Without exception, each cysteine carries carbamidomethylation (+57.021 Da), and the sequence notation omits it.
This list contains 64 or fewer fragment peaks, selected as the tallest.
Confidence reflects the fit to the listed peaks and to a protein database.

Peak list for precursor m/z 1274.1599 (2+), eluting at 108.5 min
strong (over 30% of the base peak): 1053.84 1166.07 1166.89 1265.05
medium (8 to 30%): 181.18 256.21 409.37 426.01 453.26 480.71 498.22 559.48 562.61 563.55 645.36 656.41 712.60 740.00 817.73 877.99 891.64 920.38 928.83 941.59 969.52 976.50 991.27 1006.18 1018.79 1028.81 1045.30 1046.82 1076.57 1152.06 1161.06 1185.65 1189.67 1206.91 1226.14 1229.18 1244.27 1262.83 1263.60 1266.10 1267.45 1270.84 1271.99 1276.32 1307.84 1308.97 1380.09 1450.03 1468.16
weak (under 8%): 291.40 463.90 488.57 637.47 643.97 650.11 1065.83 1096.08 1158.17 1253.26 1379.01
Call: SEPEPTASDAIAAAAHQIVEALSLR (prob. 0.90)
Modifications: none; Molecular formula: C109H179N31O39; Precursor error: +3.0 ppm; Share of listed intensity explained: 21%; Backbone bonds with an ion: 9 of 24; Protein: Pyruvate kinase (pyk, A0A1S1P7P5); Protein positions: 347-371; Species: Methylorubrum extorquens; Measured neutral mass: 2546.305 Da
Interpreted peaks:
488.57	y4
559.48	y5
712.60	b7
817.73	y16^2+
1028.81	y9
1166.07	y10
1265.05	p-18^2+
1307.84	y12
1308.97	y12 13C
1379.01	y13
1450.03	y14

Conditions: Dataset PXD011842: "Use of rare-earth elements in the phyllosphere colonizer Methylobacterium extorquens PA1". The biological material was derived from Methylorubrum extorquens PA1. Conditions of this sample: strain: PA1; material: bacterial cells. Cleaved with trypsin. Mass spectrometer: Orbitrap Fusion. Fragmentation method: HCD. Expect fragment mass errors of up to 0.5 m/z.